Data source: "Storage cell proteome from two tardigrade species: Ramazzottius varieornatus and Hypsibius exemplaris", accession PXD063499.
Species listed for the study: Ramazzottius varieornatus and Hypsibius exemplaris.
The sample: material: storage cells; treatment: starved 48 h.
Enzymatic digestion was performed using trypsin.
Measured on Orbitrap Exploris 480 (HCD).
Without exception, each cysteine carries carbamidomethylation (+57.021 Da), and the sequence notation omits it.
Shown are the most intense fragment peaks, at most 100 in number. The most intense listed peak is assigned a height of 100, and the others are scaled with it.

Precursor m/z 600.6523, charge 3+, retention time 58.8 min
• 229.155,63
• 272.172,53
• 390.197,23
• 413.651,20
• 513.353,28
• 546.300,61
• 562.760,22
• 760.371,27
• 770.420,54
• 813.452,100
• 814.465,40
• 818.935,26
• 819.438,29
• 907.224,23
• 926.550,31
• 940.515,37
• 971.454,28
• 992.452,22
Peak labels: y2 +PR (272.172), y4 +LK (513.353), y7 +GNE (813.452), y8 +L (926.550), y14^2+ (770.420), y15^2+ +P (818.935), y15^3+ (546.300), b7 (760.371), y15^2+ M+1 (819.438)
Sequences that fit: {"YPSGVQQNLGNELKPR": "strong"}
Precursor mass error: +1.4 ppm
Intensity explained: 59%
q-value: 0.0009
Source protein: Phosphatidylethanolamine-binding protein-like protein F40A3.3 (BV898_00547, A0A1W0XE24)
Protein positions: 28-43
Taxon: Hypsibius exemplaris
Measured neutral mass: 1798.935 Da